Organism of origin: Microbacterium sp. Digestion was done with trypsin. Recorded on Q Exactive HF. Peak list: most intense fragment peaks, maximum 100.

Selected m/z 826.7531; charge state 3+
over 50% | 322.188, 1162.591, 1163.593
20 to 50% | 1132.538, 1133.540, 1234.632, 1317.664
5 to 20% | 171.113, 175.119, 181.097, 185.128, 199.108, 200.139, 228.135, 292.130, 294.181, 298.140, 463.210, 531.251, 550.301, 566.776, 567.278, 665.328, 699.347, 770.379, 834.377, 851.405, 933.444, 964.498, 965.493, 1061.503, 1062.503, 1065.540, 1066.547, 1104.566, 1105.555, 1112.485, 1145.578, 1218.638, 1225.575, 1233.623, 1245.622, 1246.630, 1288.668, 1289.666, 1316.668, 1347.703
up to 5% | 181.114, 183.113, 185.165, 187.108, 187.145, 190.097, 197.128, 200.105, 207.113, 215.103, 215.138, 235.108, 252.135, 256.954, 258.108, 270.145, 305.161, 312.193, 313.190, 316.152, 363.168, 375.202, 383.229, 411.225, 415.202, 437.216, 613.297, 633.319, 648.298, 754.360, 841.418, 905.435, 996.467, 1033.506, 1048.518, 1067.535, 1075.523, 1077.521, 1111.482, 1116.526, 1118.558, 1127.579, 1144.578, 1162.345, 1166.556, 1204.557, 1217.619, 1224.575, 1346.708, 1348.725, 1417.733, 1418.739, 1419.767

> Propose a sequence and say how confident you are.
NIERGEAYQALAPTLWDIDFR
Confidence: 99%

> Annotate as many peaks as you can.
{"171.11": "int. PT-28", "175.12": "y1", "181.10": "int. PT-18", "185.13": "int. AL", "187.15": "int. TL-28", "197.13": "int. TL-18", "199.11": "int. PT", "200.11": "int. QA", "200.14": "a2", "207.11": "int. AY-28", "215.14": "int. TL", "228.14": "b2", "235.11": "int. AY", "252.14": "int. APT-18", "258.11": "int. GEA", "270.15": "int. APT", "292.13": "int. YQ", "294.18": "int. PTL-18", "305.16": "y2-17", "312.19": "int. PTL", "313.19": "int. QAL", "322.19": "y2", "363.17": "int. AYQ", "383.23": "int. LAPT", "437.22": "y3", "531.25": "b9^2", "550.30": "y4", "566.78": "b10^2", "567.28": "b10^2 13C", "613.30": "int. PTLWD", "648.30": "y5-17", "665.33": "y5", "699.35": "b6", "770.38": "b7", "834.38": "y6-17", "851.41": "y6", "933.44": "b8", "964.50": "y7", "965.49": "y7 13C", "1033.51": "a9", "1048.52": "y8-17", "1061.50": "b9", "1062.50": "b9 13C", "1065.54": "y8", "1066.55": "y8 13C", "1132.54": "b10", "1133.54": "b10 13C", "1144.58": "y9-18", "1145.58": "y9-17", "1162.59": "y9", "1163.59": "y9 13C", "1233.62": "y10", "1245.62": "b11", "1288.67": "a12", "1289.67": "a12 13C", "1316.67": "b12", "1346.71": "y11", "1417.73": "y12", "1418.74": "y12 13C"}